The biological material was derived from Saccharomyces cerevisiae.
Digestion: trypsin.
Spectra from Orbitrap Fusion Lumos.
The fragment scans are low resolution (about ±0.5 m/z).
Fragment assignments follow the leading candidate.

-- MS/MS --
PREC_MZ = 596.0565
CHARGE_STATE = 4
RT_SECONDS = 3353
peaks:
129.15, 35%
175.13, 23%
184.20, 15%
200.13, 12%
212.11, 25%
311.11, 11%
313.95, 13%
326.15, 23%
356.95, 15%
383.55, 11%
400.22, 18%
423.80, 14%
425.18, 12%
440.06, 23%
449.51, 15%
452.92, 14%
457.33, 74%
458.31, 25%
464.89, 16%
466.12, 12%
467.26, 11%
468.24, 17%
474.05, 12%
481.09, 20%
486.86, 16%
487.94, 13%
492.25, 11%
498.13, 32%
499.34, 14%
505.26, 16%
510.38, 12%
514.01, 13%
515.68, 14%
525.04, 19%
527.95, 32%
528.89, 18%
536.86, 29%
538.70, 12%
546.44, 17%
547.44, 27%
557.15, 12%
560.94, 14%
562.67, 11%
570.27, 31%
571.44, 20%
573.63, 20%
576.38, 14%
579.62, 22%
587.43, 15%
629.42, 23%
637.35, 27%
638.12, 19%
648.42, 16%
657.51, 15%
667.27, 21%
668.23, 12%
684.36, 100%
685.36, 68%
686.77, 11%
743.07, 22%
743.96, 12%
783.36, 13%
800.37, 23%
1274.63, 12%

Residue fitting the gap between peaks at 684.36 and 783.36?
The peaks are 99.00 apart, matching valine (V) with residue mass 99.07.

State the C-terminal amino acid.
Arginine [R].

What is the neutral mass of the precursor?
2380.197 Da, the result of (m/z minus 1.00728) times 4.

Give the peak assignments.
175.13: y1
400.22: y3
457.33: y4
684.36: y6
783.36: y7
129.15: b2(2+)
486.86: b9(2+)
637.35: b12(2+)
743.07: b14(2+)
800.37: b15(2+)
326.15: a3
570.27: y5 or b5
458.31: y4 13C

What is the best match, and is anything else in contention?
KKPESSSNNVSDPNNVNIGPQR
Reliability: 99%